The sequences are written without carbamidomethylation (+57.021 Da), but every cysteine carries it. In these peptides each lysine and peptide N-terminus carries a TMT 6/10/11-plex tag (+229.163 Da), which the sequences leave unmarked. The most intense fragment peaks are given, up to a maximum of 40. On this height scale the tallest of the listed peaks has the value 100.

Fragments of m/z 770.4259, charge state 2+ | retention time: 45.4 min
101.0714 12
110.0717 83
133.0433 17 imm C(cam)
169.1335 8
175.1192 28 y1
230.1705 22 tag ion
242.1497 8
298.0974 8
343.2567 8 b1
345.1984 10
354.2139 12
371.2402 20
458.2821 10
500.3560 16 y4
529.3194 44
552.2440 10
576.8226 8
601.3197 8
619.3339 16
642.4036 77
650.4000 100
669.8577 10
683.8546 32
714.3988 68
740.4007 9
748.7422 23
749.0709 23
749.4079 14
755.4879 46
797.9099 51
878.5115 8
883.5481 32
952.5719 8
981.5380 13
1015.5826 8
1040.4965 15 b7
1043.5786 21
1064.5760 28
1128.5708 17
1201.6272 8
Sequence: LCTYTGDLLVR
Probability: 90%
Mods: only the fixed ones | Elemental formula: C65[13C]4H115N16[15N]O20S | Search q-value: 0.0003 | Source protein: Sad1 and UNC84 domain containing 1 (Sun1, A0A8I6A5F2) | Location: 370-380 | Organism: Rattus norvegicus | Neutral mass: 1538.837 Da

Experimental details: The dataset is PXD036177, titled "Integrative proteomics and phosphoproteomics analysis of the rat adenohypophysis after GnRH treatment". This one is from Rattus norvegicus. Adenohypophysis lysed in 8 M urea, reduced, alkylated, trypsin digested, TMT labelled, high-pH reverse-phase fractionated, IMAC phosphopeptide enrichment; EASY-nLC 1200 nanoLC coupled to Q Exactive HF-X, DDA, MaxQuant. Experimental condition: material: adenohypophysis; multiplexed conditions: negative control and GnRH (gonadorelin) treated. Digestion protease: trypsin. Fragmentation was carried out by HCD.